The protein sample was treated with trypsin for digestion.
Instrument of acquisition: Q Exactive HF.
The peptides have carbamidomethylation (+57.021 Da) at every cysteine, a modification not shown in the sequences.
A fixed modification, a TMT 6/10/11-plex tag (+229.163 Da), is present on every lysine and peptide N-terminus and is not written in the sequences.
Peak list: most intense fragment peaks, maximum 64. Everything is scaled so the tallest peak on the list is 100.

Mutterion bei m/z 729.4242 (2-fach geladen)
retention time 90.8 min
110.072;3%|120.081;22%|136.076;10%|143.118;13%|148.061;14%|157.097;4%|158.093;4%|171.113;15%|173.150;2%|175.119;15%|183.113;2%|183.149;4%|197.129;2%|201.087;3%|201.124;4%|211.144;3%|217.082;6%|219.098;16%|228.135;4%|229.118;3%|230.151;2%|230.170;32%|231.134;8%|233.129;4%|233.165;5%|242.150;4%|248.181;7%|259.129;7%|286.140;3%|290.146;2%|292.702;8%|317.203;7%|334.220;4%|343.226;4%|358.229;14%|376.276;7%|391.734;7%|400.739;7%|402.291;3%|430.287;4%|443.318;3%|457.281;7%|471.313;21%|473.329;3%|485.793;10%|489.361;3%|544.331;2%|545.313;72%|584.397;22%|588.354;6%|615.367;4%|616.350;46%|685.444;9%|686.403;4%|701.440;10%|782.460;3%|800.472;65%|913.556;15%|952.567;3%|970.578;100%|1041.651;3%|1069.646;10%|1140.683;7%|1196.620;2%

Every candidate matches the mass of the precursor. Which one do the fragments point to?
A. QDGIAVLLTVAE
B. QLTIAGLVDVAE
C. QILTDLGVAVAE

C: QILTDLGVAVAE. The b and y ion matches total 4 for A, 6 for B and 11 for C.

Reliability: confident
Peaks accounted for: y1 +E = 148.061, y2 +A = 219.098, b1 +Q = 358.229, b2 +I = 471.313, b3 +L = 584.397, b4 +T = 685.444, b5 +D = 800.472, b6 +L = 913.556, b7 +G = 970.578, b8 +V = 1069.646, b9 +A = 1140.683, y2-H2O = 201.087, b5-H2O = 782.460, b7-H2O = 952.567, a2 = 443.318, a8 = 1041.651, internal-LG-CO = 143.118, internal-GV = 157.097, internal-LG = 171.113, internal-DL-CO = 201.124, internal-TD = 217.082, internal-GVA = 228.135, internal-DL = 229.118, internal-AVA = 242.150, internal-DLG = 286.140, cleaved tag = 230.170